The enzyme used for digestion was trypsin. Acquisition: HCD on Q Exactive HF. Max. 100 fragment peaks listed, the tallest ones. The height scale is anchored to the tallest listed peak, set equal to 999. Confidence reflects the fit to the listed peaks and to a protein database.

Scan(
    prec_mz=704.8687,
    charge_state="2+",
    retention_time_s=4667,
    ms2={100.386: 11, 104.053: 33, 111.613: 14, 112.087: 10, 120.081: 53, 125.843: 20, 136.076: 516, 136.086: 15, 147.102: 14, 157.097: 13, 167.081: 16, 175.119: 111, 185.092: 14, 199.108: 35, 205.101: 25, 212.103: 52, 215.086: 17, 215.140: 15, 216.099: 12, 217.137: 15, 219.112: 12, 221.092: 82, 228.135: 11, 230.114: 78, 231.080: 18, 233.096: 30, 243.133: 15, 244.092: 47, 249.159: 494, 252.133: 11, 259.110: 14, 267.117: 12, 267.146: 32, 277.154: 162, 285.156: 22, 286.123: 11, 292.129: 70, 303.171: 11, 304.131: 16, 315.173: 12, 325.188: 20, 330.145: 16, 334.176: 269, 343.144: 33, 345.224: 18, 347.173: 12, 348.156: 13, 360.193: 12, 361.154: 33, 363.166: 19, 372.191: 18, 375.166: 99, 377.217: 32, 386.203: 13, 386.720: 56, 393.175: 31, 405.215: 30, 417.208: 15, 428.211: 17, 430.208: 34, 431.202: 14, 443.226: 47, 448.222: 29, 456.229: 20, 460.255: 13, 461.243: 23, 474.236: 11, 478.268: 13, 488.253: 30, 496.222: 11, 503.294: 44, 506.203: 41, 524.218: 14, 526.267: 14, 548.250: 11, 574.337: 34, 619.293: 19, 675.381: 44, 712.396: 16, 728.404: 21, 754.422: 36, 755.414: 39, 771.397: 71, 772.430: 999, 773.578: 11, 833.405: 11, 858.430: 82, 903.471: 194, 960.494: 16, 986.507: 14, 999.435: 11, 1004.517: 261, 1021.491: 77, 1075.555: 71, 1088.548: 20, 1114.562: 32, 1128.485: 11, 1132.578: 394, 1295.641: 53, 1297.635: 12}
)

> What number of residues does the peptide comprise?
14 residues long.

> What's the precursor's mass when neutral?
1407.723 Da, calculated as (m/z − 1.00728) × 2.

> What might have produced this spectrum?
IYGATMPTAGTGIR, 99%

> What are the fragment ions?
772.43 = y8, 136.08 = immonium Y, 249.16 = a2, 1132.58 = y12, 334.18 = b3, 1004.52 = y10, 903.47 = y9, 277.15 = b2, 175.12 = y1, 221.09 = internal YG, 230.11 = internal GAT, 1075.56 = y11, 292.13 = internal YGA, 386.72 = y8^2, 1295.64 = y13, 212.10 = internal GAT-18, 675.38 = y7, 503.29 = y5, 754.42 = y8-18, 199.11 = internal PT, 361.15 = internal GATM, 104.05 = immonium M, 1114.56 = y12-18, 377.22 = a4, 393.18 = internal YGAT, 488.25 = b5-18, 405.22 = b4, 233.10 = internal TM, 205.10 = internal TM-28, 619.29 = b6-18, 345.22 = y3, 215.09 = internal TM-18, 428.21 = internal PTAGT, 304.13 = internal ATM, 986.51 = y10-18, 216.10 = internal GTG, 286.12 = internal ATM-18, 112.09 = immonium R-17

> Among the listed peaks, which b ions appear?
b2, b3 and b4.